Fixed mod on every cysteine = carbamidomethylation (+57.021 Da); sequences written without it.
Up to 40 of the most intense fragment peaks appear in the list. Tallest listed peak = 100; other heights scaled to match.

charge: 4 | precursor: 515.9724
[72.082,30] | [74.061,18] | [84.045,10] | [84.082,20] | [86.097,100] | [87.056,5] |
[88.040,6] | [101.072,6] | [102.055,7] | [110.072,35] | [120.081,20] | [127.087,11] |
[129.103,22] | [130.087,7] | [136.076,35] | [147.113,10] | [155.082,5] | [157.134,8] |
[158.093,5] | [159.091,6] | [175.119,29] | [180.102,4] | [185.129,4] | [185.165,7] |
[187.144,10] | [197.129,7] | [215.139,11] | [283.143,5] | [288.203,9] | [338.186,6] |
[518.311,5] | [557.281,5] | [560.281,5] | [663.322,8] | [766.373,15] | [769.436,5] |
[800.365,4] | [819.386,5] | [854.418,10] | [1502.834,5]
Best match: HM(ox)NSTSYFYNHSSQWR (0.60)
Measured neutral mass: 2059.860 Da
Matched peaks:
74.061	immonium T
84.045	immonium Q-17
87.056	immonium N
101.072	immonium Q
110.072	immonium H
120.081	immonium F
136.076	immonium Y
158.093	y(1)-17
159.091	immonium W
175.119	y(1)
663.322	y(5)
800.365	y(6)

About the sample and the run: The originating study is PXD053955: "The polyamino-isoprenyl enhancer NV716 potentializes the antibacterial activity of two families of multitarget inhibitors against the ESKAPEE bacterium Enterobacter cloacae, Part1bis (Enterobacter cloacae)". In terms of species, the sample is from Enterobacter cloacae. Conditions of this sample: strain: ATCC 23355; material: cell lysate; extract: streptavidin enrichment of click-labelled proteins. The digesting enzyme was trypsin. Analysis was carried out on Q Exactive Plus. The software merged each recognised isotope cluster into one peak at charge 1.